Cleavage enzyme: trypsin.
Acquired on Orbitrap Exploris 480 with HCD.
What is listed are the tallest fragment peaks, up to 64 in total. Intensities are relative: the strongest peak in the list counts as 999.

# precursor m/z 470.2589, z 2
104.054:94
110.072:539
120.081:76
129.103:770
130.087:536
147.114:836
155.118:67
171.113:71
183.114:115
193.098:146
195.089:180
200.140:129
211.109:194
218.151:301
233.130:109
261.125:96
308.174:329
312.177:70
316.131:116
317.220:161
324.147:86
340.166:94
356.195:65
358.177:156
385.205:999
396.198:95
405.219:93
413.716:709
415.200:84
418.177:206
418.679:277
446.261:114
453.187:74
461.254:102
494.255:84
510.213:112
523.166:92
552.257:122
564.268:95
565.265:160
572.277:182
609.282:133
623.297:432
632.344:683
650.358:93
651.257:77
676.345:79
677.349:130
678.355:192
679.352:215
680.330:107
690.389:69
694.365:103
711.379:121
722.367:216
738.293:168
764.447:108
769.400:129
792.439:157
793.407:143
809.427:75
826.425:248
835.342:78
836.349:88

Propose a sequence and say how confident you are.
{"LGHWEVAK": "almost certain, 99%"}

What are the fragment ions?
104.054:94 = unassigned
110.072:539 = immonium H
120.081:76 = unassigned
129.103:770 = y1-H2O
130.087:536 = y1-NH3
147.114:836 = y1
155.118:67 = unassigned
171.113:71 = b2
183.114:115 = unassigned
193.098:146 = unassigned
195.089:180 = internal-GH
200.140:129 = y2-H2O
211.109:194 = unassigned
218.151:301 = y2
233.130:109 = unassigned
261.125:96 = unassigned
308.174:329 = b3
312.177:70 = unassigned
316.131:116 = internal-WE
317.220:161 = y3
324.147:86 = internal-HW
340.166:94 = unassigned
356.195:65 = unassigned
358.177:156 = unassigned
385.205:999 = y6(2+)
396.198:95 = unassigned
405.219:93 = unassigned
413.716:709 = y7(2+)
415.200:84 = internal-WEV
418.177:206 = unassigned
418.679:277 = unassigned
446.261:114 = y4
453.187:74 = unassigned
461.254:102 = p-H2O(2+)
494.255:84 = b4
510.213:112 = internal-GHWE
523.166:92 = unassigned
552.257:122 = internal-HWEV
564.268:95 = unassigned
565.265:160 = unassigned
572.277:182 = unassigned
609.282:133 = unassigned
623.297:432 = b5
632.344:683 = y5
650.358:93 = unassigned
651.257:77 = unassigned
676.345:79 = unassigned
677.349:130 = unassigned
678.355:192 = unassigned
679.352:215 = unassigned
680.330:107 = unassigned
690.389:69 = unassigned
694.365:103 = unassigned
711.379:121 = unassigned
722.367:216 = b6
738.293:168 = unassigned
764.447:108 = unassigned
769.400:129 = y6
792.439:157 = unassigned
793.407:143 = b7
809.427:75 = unassigned
826.425:248 = y7
835.342:78 = unassigned
836.349:88 = unassigned

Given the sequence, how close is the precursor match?
The error is +6.2 ppm relative to the theoretical m/z of 470.2560.

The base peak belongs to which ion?
m/z: 385.205 | Ion: y6(2+) | Description: the last 6 residues (HWEVAK), charge 2+